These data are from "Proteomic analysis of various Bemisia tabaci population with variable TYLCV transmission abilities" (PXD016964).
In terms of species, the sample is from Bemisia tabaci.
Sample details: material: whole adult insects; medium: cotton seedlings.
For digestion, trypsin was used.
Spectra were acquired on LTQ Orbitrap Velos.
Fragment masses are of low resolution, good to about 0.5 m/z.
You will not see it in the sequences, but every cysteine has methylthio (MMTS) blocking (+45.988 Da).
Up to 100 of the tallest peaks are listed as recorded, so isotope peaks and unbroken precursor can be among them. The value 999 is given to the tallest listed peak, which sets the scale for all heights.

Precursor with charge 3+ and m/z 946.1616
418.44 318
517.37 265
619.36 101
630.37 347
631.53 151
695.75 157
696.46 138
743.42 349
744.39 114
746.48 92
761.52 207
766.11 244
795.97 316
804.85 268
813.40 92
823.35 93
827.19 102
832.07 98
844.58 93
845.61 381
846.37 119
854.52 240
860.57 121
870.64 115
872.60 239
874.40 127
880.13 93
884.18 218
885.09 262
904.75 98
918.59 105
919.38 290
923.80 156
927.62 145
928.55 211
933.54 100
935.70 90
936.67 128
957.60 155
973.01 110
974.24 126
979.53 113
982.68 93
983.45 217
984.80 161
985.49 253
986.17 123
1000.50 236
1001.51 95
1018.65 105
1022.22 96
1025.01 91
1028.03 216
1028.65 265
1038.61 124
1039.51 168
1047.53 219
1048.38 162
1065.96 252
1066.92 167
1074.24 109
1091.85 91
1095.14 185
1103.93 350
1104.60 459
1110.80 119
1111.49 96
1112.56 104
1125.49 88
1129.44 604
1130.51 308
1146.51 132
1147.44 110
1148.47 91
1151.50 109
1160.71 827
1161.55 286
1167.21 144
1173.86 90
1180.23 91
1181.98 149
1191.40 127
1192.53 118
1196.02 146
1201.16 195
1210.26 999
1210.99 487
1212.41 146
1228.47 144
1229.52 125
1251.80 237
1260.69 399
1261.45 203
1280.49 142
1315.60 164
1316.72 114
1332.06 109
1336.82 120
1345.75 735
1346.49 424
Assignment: VAPIHAEAPEFVEMSVEQEILVTGIK
Probability: 99%
Precursor error: -3.5 ppm; Explained intensity: 41%; Bond coverage: 12 of 25; Species: Bemisia tabaci; Order not shown by the fragments: V1-E13, G24-I25
Peak annotations:
| m/z | ion |
|---|---|
| 418.44 | y4 |
| 517.37 | y5 |
| 630.37 | y6 |
| 695.75 | b13^2+ |
| 743.42 | y7 |
| 744.39 | y7 iso1 |
| 761.52 | b14^2+ |
| 795.97 | b15-H2O^2+ |
| 804.85 | b15^2+ |
| 845.61 | b16-H2O^2+ |
| 854.52 | b16^2+ or y8-H2O |
| 872.60 | y8 |
| 1000.50 | y9 |
| 1001.51 | y9 iso1 |
| 1047.53 | b19^2+ |
| 1103.93 | b20^2+ |
| 1129.44 | y10 |
| 1130.51 | y10 iso1 |
| 1160.71 | b21^2+ |
| 1210.26 | b22^2+ |
| 1260.69 | b23^2+ |
| 1315.60 | y12 |
| 1316.72 | y12 iso1 |
| 1345.75 | b25^2+ |